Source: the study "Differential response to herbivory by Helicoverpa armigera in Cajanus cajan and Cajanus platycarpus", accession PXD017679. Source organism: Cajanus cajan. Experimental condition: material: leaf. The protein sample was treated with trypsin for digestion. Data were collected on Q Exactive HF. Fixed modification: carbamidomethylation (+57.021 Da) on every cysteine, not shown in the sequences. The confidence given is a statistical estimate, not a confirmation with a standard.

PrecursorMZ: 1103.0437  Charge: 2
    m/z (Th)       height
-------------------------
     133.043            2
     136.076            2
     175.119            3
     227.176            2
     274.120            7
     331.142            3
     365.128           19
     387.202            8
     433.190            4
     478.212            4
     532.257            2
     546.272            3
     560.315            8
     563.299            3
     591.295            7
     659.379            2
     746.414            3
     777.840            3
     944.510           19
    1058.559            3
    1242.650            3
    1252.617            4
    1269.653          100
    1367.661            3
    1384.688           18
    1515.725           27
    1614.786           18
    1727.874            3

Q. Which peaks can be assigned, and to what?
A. 133.043: imm. C(cam) | 175.119: y_1 | 227.176: internal LL | 274.120: internal CL | 331.142: internal GCL | 365.128: b_3 | 478.212: b_4 | 560.315: y_5 | 563.299: a_5 | 591.295: b_5 | 659.379: y_6 | 746.414: y_7 | 944.510: y_9 | 1058.559: y_10 | 1252.617: y_12-NH3 | 1269.653: y_12 | 1367.661: y_13-NH3 | 1384.688: y_13 | 1515.725: y_14 | 1614.786: y_15 | 1727.874: y_16

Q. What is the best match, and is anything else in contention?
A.
- FGCLLVMDPNNPTSVNSALR (high)

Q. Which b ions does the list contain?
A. b3, b4 and b5.

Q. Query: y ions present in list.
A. y1, y5, y6, y7, y9, y10, y12, y13, y14, y15 and y16.